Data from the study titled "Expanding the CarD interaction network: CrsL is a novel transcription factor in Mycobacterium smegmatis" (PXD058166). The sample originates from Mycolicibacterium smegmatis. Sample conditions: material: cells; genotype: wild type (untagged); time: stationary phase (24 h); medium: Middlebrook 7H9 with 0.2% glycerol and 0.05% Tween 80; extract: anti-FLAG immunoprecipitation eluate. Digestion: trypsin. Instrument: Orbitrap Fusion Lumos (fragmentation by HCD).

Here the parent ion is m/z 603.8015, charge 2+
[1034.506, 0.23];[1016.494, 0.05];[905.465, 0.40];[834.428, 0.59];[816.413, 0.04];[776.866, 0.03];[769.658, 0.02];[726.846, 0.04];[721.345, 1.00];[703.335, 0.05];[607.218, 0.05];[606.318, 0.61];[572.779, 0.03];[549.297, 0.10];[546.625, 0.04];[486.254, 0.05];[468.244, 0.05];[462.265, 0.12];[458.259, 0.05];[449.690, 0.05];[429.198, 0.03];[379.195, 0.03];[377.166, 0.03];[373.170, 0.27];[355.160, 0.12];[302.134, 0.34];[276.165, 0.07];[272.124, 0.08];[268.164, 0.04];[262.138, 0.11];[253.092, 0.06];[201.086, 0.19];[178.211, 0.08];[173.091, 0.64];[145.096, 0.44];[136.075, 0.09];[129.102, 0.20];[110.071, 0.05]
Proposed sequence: TAEALDGSSVTR, near certain, 99%
Modified residues: none
Theoretical neutral mass: 1205.5888 Da
Mass error: -0.3 ppm
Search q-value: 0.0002
From protein: Nitrilase/cyanide hydratase and apolipoprotein N-acyltransferase (MSMEG_3347, A0QXL6)
Residues: 58-69
Protein's organism: Mycolicibacterium smegmatis
Order not shown by the fragments: T1-A2, S9-V10, T11-R12
Annotation: 721.345: y7 | 173.091: b2 | 606.318: y6 | 834.428: y8 | 145.096: a2 | 905.465: y9 | 302.134: b3 | 373.170: b4 | 1034.506: y10 | 201.086: int(AE) | 462.265: y4 | 355.160: b4-H2O | 549.297: y5 | 272.124: int(AEA) | 276.165: y2 | 486.254: b5 | 703.335: y7-H2O | 458.259: a5 | 468.244: b5-H2O | 1016.494: y10-H2O | 816.413: y8-H2O | 429.198: int(EALD)